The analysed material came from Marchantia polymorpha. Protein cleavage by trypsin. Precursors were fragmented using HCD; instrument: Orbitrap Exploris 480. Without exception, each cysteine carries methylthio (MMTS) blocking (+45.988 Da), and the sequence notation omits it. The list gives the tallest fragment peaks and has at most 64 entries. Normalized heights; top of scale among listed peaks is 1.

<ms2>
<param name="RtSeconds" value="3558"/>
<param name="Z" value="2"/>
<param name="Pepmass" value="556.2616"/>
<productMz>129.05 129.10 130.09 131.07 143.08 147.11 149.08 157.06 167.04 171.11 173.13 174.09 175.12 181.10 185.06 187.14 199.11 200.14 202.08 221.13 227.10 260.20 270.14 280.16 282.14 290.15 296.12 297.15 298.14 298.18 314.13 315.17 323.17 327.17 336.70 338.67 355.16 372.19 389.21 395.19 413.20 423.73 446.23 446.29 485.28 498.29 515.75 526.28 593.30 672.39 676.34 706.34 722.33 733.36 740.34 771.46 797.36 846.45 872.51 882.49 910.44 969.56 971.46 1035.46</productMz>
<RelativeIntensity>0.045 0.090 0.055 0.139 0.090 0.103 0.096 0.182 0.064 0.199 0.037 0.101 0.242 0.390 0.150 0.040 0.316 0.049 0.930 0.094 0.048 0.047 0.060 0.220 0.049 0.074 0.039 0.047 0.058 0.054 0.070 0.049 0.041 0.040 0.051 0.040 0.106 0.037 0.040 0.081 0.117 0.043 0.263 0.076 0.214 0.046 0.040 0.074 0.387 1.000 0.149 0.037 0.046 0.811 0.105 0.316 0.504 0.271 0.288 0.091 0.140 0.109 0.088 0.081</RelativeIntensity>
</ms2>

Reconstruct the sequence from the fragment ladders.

The precursor has m/z 556.2616 and charge 2+, which gives a neutral mass of 1110.509 Da.

y series from the C-terminal end, starting value H2O + H+ (19.018):
y1 175.12: +156.10 = R
y2 290.15: +115.03 = D
y3 389.21: +99.06 = V
y4 446.23: +57.02 = G
y5 593.30: +147.07 = F
y6 740.34: +147.04 = M(+15.99)
y7 797.36: +57.02 = G
y8 910.44: +113.08 = L/I
The last y ion falls 201.08 short of MH+, which corresponds to a gap (could be N + S, in either order)

b-ion ladder, read starting at the N-terminus, from a single proton (1.007):
b2 202.08: +201.07 = a gap (could be N + S, in either order)
b3 315.17: +113.09 = L/I
b4 372.19: +57.02 = G

What the steps support is (201.07 Da)LGM[+15.9949]FGVDR; they leave the rest open. Leu and Ile weigh the same, so both are written L.

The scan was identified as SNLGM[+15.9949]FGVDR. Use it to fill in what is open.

SN accounts for the 201.07 gap (calc. 201.075).
Its calculated mass is 1110.513 Da, and the precursor gives 1110.509.

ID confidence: 0.99
Annotation: 174.09 [a2], 175.12 [y1], 185.06 [b2-NH3], 202.08 [b2], 290.15 [y2], 297.15 [y5(2+)], 298.14 [b3-NH3], 315.17 [b3], 355.16 [b4-NH3], 372.19 [b4], 389.21 [y3], 446.23 [y4], 593.30 [y5], 676.34 [y6-CH4SO], 722.33 [y6-H2O], 733.36 [y7-CH4SO], 740.34 [y6], 797.36 [y7], 846.45 [y8-CH4SO], 910.44 [y8]